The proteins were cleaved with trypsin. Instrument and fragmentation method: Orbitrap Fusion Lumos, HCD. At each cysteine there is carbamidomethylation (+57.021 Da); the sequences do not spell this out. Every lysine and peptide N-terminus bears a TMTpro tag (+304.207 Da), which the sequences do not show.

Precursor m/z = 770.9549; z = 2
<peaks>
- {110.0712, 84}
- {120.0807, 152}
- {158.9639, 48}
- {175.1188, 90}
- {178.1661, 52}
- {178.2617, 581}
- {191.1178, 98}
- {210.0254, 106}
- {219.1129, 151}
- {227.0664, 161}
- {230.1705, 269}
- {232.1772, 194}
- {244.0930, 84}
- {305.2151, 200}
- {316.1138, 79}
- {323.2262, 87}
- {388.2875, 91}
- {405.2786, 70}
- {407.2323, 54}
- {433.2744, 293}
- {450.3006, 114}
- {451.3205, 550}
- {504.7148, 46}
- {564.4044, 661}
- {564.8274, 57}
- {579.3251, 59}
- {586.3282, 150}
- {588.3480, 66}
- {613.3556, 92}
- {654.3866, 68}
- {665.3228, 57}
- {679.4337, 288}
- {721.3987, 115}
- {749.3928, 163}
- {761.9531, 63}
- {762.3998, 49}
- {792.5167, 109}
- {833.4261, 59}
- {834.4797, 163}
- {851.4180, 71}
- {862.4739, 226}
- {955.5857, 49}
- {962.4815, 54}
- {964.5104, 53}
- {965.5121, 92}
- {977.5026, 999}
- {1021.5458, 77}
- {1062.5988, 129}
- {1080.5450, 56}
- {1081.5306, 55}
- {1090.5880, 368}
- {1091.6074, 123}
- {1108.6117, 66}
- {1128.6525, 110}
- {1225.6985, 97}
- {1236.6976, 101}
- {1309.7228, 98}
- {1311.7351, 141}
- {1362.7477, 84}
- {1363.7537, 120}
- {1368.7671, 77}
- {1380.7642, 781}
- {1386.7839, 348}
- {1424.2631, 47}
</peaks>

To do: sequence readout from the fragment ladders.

Precursor at m/z 770.9549 and 2+, hence neutral mass 1539.895 Da.

Reading from the C-terminal end, the y series starts at water plus a proton (19.018):
y1 451.3205: +432.3027 = K(+304.21)
y2 564.4044: +113.0839 = L/I
y3 679.4337: +115.0293 = D
y4 792.5167: +113.0830 = L/I
y5 955.5857: +163.0690 = Y
Step from the last y ion to MH+: 585.32 = residues left unassigned

From the N-terminus, the b series, with one proton (1.007) as its origin:
b1 433.2744: +432.2671 = Q with the terminal +304.21
b2 586.3282: +153.0538 = H(+15.99)
b3 749.3928: +163.0646 = Y
b4 862.4739: +113.0811 = L/I
b5 977.5026: +115.0287 = D
b6 1090.5880: +113.0854 = L/I
End of the b ladder to MH+ - H2O: 432.30 = K(+304.21)

Peptide matched to the spectrum: QH[Oxidation]YIDLK, computed mass 1539.891 Da. The steps do not tell L from I, so the letters chosen there are not shown by the ladders.

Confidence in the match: 90%
Annotated peaks: imm. H at 110.0712; whole tag at 305.2151; a_1 at 405.2786; b_1 at 433.2744; y_1 at 451.3205; y_2 at 564.4044; b_2 at 586.3282; y_3 at 679.4337; a_3 at 721.3987; b_3 at 749.3928; parent-H2O++ at 761.9531; y_4 at 792.5167; a_4 at 834.4797; b_4 at 862.4739; y_5 at 955.5857; b_5 at 977.5026; a_6 at 1062.5988; b_6 at 1090.5880; y_6-NH3 at 1091.6074